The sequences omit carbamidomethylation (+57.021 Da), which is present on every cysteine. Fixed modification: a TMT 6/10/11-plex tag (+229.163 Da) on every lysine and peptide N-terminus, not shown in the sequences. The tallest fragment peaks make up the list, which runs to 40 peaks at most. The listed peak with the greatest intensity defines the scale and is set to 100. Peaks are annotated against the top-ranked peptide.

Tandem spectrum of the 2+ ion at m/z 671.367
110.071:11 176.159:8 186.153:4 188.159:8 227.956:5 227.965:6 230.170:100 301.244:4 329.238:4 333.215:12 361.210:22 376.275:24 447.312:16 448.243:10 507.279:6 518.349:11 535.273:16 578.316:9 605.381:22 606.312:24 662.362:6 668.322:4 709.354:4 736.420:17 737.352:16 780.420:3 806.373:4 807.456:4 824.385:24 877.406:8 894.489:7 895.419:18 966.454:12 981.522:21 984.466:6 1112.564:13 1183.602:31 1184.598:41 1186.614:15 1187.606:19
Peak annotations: 230.170 [tag ion], 333.215 [a1], 361.210 [b1], 376.275 [y1], 447.312 [y2], 448.243 [b2], 507.279 [a3], 518.349 [y3], 535.273 [b3], 578.316 [a4], 605.381 [y4], 606.312 [b4], 662.362 [parent-H2O(2+)], 709.354 [a5], 736.420 [y5], 737.352 [b5], 806.373 [b6-H2O], 807.456 [y6], 824.385 [b6], 877.406 [b7-H2O], 894.489 [y7], 895.419 [b7], 966.454 [b8], 981.522 [y8]
Rank 1: MSSAMSAAK (confidence 0.99)
Intensity explained: 69%
Bonds covered: 8 of 8
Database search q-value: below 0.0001
Protein: Malate dehydrogenase (Mdh1, Q8MQS7)
Position in protein: 240-248
Species: Drosophila melanogaster
Residues whose order the peaks leave open: none

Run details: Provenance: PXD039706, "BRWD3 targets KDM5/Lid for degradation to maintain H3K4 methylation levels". This sample is of Drosophila melanogaster origin. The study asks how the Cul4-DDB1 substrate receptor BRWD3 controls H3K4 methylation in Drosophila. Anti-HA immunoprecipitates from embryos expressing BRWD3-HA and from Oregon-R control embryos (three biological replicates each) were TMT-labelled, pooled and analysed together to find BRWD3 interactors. Digestion: trypsin. The measurements used Orbitrap Fusion as the mass spectrometer and HCD for fragmentation.